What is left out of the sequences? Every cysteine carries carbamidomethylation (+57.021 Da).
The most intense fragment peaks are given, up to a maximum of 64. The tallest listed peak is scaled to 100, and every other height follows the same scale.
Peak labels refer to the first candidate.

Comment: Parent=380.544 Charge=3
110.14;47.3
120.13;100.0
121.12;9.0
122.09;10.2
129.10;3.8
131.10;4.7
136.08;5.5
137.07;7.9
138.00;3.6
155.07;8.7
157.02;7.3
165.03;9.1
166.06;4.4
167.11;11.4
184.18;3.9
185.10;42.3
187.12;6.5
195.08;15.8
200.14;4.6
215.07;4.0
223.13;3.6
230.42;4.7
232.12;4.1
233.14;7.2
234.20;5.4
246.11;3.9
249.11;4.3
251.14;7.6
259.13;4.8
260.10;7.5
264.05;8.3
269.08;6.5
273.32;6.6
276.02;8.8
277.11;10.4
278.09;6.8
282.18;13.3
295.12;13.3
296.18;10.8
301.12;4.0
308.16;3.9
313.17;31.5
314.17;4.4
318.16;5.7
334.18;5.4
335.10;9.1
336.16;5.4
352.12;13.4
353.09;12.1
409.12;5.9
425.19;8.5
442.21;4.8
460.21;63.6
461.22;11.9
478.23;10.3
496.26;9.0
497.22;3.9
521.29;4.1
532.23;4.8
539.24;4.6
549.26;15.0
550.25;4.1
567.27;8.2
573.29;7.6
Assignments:
185.10,y1 +R(+10)
313.17,y2 +Q
460.21,y3 +F
573.29,y4 +L
215.07,b2 +TL
352.12,b3 +H
409.12,b4 +G
496.26,b5 +S
567.27,b6 +A
167.11,y1-H2O
295.12,y2-H2O
442.21,y3-H2O
334.18,b3-H2O
549.26,b6-H2O
187.12,a2
478.23,b9(2+) or b5-H2O
110.14,imm. H
120.13,imm. F
461.22,y3 M+1
497.22,b5 M+1
550.25,b6-H2O M+1
Match: TLHGSALFQR(+10)
ID confidence: 99%
Mods: a heavy SILAC label on R10
Bonds covered: 8 of 9
Source protein: Polyribonucleotide nucleotidyltransferase 1, mitochondrial (PNPT1, Q8TCS8)
Location: 379-388

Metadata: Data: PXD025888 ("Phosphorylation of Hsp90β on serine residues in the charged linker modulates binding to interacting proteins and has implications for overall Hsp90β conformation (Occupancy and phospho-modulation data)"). Source species: Homo sapiens. Tandem mass spectra were obtained on Orbitrap Fusion. Fragment m/z values are accurate only to about 0.5.